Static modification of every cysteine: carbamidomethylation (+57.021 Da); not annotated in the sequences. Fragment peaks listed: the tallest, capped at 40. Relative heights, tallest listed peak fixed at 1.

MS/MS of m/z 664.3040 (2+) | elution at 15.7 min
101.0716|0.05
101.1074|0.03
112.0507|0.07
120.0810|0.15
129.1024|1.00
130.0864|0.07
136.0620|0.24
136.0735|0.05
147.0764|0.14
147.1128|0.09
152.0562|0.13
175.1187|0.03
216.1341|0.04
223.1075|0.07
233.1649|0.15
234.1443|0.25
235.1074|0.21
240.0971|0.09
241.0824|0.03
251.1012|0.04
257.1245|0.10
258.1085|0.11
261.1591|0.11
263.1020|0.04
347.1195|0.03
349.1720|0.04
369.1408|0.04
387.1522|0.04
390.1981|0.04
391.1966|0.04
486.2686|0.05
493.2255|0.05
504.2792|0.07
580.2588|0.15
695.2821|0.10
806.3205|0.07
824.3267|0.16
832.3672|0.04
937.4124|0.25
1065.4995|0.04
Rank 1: DFKLEDSGSDSK (prob. 0.99)
Calculated monoisotopic mass: 1326.5939 Da; Precursor mass error: -0.4 ppm; Bonds covered: 9 of 11; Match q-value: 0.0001; Protein match: Dihydrolipoyllysine-residue acetyltransferase component of pyruvate dehydrogenase complex, mitochondrial (LAT1, P12695); Organism: Saccharomyces cerevisiae; Order taken from the database: D1-F2, G8-S9
Matched peaks: 101.1074 (imm K), 120.0810 (imm F), 129.1024 (y1-H2O+), 130.0864 (y1-NH3+), 147.1128 (y1+), 216.1341 (y2-H2O+), 234.1443 (y2+), 235.1074 (a2+), 263.1020 (b2+), 347.1195 (internal-DSGS), 349.1720 (y3+), 391.1966 (b3+), 486.2686 (b4-H2O+), 493.2255 (y5+), 504.2792 (b4+), 580.2588 (y6+), 695.2821 (y7+), 806.3205 (y8-H2O+), 824.3267 (y8+), 937.4124 (y9+), 1065.4995 (y10+)

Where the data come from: The sample was taken from Saccharomyces cerevisiae. Sample conditions: strain: BY4741; material: anti-HA immunoprecipitate of cell lysate; genotype: rub1 deletion expressing HA-tagged P. falciparum NEDD8; treatment: anti-HA immunoprecipitation; medium: YPD; extract: in-gel tryptic digest. The sample was digested using trypsin. MS instrument: Q Exactive HF | fragmentation: HCD.